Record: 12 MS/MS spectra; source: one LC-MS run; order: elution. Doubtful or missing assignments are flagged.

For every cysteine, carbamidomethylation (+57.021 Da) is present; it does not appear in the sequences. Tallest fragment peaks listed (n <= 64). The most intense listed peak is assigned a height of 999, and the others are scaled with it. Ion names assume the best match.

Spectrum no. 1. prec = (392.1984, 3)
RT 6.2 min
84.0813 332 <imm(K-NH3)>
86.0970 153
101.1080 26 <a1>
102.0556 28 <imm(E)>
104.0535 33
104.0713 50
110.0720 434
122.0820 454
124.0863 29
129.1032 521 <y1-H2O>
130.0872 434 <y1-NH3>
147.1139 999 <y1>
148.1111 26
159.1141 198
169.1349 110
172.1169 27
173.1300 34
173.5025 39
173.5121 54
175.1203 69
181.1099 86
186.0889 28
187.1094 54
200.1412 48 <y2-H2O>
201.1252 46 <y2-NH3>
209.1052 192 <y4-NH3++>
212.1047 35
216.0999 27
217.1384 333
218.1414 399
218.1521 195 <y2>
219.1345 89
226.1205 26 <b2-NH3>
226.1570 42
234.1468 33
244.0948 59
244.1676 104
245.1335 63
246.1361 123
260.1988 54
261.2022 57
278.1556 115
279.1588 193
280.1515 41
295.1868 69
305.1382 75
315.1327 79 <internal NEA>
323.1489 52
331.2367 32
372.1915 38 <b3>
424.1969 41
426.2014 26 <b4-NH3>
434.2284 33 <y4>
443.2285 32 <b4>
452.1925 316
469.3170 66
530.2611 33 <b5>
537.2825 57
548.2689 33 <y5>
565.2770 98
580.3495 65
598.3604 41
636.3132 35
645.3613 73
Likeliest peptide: KNEASPNTDAK (confidence 0.99)
Modified residues: none
Backbone bonds with an ion: 7 of 10
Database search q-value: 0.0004
Precursor neutral mass: 1173.573 Da
Probably mixed in: HANELAK (2+, m/z 391.71): b3 323.1489, y3 331.2367, b4 452.1925, b5 565.2770, b6 636.3132, y6 645.3613

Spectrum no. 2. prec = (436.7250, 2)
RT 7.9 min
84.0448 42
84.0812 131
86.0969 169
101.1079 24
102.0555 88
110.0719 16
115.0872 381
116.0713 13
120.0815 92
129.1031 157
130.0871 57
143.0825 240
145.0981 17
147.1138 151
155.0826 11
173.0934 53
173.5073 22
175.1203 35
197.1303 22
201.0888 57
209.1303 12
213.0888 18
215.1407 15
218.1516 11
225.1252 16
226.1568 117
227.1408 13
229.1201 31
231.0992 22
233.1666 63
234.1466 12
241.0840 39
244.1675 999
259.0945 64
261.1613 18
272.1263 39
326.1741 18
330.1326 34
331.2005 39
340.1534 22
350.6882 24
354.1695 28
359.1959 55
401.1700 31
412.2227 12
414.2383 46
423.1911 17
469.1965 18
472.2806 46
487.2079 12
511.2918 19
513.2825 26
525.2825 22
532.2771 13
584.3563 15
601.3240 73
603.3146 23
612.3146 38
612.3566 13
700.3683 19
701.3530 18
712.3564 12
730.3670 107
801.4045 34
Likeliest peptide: none found
Precursor neutral mass: 871.435 Da

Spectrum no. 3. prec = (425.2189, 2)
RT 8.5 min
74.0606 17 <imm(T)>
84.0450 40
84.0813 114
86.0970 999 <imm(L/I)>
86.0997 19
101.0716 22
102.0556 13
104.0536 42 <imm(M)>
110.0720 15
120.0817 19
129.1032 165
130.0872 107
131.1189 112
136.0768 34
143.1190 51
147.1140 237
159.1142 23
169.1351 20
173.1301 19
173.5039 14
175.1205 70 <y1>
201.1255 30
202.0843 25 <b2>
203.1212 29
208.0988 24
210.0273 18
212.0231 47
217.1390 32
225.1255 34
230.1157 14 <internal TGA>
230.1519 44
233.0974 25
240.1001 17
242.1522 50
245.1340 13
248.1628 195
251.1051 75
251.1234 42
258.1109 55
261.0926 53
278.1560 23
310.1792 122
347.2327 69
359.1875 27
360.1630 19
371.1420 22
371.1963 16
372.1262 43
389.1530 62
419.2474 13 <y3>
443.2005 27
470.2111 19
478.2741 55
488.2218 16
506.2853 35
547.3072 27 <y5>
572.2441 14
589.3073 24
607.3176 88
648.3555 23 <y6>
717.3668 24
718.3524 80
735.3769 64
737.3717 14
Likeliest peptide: SNTGALMR (confidence 0.95)
Modified residues: none
Backbone bonds with an ion: 4 of 7
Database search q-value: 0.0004
Precursor neutral mass: 848.423 Da
Probably mixed in: IQEMVTK (2+, m/z 424.73): y1 147.1140, b2 242.1522, y2 248.1628, y3 347.2327, b3 371.1963, y4 478.2741, y5 607.3176, y6 735.3769

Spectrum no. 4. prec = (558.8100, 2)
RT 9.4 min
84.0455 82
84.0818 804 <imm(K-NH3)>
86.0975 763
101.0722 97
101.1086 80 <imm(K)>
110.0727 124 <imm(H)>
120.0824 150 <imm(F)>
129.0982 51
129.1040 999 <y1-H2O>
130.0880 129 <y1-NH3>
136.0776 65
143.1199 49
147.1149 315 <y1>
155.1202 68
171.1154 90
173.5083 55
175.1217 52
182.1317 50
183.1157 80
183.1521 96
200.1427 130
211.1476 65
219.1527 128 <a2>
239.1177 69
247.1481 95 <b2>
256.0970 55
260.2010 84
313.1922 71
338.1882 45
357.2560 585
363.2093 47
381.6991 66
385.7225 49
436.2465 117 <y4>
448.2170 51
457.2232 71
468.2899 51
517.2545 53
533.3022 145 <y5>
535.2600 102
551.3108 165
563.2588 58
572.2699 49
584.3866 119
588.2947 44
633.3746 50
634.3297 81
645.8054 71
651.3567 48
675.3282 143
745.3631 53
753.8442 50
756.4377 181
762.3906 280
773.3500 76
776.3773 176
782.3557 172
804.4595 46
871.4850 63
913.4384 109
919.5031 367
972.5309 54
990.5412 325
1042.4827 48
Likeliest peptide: FVTHVPSTTK (confidence 0.90)
Modified residues: none
Backbone bonds with an ion: 4 of 9
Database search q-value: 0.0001
Precursor neutral mass: 1115.605 Da

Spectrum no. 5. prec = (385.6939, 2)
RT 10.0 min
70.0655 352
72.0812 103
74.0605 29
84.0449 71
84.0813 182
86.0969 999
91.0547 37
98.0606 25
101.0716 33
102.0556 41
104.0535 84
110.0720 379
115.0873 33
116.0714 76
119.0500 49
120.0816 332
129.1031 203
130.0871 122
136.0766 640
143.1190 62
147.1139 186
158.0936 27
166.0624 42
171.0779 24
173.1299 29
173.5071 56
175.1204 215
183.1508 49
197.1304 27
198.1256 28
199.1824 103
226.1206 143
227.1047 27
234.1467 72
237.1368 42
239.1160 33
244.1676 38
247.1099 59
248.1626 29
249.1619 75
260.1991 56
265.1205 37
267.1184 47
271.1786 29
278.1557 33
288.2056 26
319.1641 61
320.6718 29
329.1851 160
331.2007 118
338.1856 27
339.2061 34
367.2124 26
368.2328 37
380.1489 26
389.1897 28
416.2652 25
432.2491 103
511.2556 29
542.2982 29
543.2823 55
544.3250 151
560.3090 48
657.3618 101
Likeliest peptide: unassigned
Precursor neutral mass: 769.373 Da

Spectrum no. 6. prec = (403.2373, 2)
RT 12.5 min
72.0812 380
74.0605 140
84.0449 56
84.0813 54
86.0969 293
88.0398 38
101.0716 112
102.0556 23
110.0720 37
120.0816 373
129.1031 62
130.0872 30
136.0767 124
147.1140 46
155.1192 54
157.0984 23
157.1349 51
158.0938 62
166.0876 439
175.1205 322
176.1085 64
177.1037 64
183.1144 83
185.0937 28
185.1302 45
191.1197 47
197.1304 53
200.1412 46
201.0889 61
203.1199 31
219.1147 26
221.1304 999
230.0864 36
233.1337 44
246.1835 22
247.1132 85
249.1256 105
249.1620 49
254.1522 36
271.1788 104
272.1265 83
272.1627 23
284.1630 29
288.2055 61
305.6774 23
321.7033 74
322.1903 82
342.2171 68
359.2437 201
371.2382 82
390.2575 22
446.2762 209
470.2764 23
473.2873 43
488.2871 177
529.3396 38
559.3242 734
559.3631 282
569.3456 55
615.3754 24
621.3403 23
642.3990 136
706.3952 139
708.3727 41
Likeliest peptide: no peptide assigned
Precursor neutral mass: 804.460 Da

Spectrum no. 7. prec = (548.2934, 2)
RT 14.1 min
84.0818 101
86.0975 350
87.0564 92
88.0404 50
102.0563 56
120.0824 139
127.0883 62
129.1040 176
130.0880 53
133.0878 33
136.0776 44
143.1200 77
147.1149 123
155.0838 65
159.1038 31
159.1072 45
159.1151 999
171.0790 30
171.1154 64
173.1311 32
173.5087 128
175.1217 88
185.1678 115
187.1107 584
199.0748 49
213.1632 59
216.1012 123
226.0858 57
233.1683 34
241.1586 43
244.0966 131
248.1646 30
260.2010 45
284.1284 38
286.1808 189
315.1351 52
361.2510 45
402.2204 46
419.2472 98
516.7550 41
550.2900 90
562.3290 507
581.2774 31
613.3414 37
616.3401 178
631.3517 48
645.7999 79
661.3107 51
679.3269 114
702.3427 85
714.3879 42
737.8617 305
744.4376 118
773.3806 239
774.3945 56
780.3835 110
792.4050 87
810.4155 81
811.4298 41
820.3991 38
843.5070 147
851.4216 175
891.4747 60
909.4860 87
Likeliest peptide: no peptide assigned
Precursor neutral mass: 1094.572 Da

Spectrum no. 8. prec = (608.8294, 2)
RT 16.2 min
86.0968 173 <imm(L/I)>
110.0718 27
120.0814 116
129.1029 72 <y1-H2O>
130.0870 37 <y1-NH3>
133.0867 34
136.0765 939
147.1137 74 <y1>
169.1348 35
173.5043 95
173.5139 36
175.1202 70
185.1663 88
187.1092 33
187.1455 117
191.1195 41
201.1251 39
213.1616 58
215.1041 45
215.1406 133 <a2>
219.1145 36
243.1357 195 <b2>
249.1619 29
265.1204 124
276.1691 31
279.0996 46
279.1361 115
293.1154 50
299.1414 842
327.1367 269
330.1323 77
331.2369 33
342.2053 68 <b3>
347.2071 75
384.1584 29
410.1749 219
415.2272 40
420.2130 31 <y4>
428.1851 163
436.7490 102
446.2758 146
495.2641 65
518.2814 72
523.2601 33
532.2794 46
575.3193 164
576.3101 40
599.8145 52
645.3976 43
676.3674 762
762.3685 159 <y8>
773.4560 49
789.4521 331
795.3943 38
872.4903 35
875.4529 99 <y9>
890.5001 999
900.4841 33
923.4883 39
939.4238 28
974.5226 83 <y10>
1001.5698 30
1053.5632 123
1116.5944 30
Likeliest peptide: LEVLGEGVTGDK (confidence 0.90)
Modified residues: none
Backbone bonds with an ion: 5 of 11
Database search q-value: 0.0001
Precursor neutral mass: 1215.644 Da

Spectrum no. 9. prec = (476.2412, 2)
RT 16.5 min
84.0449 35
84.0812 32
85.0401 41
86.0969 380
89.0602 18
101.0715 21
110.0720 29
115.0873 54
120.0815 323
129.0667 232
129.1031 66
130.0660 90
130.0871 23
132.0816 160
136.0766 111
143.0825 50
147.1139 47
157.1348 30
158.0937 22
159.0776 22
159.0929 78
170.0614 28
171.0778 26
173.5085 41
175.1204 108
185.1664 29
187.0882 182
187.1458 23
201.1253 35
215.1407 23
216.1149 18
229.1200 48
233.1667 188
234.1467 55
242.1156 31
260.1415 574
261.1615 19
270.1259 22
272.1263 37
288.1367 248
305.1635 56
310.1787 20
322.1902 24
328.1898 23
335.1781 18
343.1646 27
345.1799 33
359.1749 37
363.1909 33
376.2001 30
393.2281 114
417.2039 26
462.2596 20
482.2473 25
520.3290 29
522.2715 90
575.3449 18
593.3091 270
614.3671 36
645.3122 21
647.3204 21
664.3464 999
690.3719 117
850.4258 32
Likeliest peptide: unassigned
Precursor neutral mass: 950.468 Da

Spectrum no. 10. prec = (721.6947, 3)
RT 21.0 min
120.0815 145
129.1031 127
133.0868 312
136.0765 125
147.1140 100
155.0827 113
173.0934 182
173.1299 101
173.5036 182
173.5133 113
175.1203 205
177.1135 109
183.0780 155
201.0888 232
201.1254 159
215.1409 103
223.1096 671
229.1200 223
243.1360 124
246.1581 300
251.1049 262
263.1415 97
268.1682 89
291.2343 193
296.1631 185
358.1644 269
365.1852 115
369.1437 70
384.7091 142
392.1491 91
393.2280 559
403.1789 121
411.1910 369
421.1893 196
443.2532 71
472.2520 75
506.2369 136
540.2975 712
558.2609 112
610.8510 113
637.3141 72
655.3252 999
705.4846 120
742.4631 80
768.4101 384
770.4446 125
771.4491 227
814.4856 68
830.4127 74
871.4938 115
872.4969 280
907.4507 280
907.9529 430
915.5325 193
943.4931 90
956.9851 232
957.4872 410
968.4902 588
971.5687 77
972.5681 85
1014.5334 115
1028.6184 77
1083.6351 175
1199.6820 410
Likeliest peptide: unidentified
Precursor neutral mass: 2162.062 Da

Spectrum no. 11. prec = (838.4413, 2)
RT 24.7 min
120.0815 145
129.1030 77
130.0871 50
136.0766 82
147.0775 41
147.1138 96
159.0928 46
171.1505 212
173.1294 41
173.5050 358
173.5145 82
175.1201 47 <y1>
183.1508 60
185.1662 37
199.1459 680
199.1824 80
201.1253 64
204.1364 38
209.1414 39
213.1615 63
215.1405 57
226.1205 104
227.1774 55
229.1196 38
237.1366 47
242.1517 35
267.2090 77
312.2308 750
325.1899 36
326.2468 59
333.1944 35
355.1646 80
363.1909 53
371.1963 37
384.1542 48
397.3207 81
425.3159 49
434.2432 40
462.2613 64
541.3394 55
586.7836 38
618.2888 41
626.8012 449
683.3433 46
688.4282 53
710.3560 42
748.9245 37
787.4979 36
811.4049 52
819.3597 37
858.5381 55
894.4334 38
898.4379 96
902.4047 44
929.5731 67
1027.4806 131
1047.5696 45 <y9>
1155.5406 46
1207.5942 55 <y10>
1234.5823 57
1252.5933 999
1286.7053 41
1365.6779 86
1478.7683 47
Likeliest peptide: LANGICNNLLTSVMR (confidence 0.60)
Precursor neutral mass: 1674.868 Da

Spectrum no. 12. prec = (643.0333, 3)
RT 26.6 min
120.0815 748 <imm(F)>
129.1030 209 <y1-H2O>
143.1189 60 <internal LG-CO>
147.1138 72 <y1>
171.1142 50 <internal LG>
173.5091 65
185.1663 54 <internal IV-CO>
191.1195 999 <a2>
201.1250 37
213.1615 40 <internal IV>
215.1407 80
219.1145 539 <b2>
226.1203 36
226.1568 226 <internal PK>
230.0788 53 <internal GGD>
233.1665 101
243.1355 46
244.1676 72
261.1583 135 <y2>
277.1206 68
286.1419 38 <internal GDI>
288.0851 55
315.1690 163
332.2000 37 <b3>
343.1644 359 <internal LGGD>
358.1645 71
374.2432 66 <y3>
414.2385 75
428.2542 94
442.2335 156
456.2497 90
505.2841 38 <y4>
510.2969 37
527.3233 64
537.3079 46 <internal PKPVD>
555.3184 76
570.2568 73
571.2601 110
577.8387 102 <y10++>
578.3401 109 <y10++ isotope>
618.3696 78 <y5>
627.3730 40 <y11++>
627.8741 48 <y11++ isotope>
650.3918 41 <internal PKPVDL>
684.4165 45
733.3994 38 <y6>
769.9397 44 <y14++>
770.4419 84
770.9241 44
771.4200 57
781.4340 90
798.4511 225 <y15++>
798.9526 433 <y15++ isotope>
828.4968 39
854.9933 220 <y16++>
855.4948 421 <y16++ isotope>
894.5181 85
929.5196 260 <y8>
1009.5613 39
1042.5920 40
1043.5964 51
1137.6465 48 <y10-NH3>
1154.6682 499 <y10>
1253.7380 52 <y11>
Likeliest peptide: AFLGGDIVPKPVDLMLNK (confidence 0.99)
Modified residues: none
Backbone bonds with an ion: 12 of 17
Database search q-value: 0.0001
Precursor neutral mass: 1926.078 Da

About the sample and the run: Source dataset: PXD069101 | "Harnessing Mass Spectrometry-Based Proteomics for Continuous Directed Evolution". In terms of species, the sample is from Saccharomyces cerevisiae. Conditions of this sample: method: nano C18 LC, Orbitrap Fusion DDA, label-free. Cleavage enzyme: trypsin. The technique used to fragment the peptides was HCD.